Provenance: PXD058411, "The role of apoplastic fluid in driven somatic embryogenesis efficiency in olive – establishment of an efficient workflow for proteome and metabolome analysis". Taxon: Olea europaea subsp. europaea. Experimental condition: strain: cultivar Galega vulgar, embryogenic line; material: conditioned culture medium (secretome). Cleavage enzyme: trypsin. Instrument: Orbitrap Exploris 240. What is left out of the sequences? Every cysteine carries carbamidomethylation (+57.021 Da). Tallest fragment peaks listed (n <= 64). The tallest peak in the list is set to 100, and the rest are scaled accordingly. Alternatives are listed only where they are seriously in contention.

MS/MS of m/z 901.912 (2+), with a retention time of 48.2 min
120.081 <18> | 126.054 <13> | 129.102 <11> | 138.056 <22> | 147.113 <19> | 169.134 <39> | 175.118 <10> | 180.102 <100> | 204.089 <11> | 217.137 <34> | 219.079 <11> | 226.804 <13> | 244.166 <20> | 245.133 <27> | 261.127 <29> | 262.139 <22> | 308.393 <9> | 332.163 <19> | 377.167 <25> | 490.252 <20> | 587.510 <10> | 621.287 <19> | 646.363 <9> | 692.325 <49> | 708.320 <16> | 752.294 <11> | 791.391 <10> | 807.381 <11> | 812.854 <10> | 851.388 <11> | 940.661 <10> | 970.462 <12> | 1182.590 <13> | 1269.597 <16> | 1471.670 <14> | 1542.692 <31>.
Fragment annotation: y1-H2O at 129.102, y1 at 147.113, b2 at 261.127, y2 at 262.139, b3 at 332.163, y3 at 377.167, y4 at 490.252, y5 at 621.287, y6 at 692.325, y7 at 791.391, y10 at 1182.590, y11 at 1269.597, y13 at 1471.670, y14 at 1542.692
Peptide candidates:
#1 IM(ox)ASDSDLYVAMIDDK 99%
Modified residues: oxidation on M2
Explained intensity: 41%
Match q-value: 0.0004
Neutral mass: 1801.809 Da